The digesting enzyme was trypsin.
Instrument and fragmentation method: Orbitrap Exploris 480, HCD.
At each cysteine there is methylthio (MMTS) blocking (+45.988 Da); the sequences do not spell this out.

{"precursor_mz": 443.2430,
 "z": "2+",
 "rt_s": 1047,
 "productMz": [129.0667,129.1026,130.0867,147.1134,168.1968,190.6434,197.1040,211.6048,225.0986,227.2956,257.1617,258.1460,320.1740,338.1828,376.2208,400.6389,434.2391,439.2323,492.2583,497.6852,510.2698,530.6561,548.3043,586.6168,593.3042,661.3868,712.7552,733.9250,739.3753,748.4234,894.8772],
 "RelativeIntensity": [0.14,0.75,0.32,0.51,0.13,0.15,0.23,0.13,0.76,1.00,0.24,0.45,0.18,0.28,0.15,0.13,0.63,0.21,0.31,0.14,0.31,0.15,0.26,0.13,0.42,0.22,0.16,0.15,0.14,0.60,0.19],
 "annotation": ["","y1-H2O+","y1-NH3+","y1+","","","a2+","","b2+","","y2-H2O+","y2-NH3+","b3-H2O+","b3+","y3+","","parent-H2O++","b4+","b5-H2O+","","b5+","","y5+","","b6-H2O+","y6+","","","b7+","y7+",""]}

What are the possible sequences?
HSITATQK, 99%

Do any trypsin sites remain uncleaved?
Zero missed sites.

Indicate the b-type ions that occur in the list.
b2, b3, b4, b5 and b7.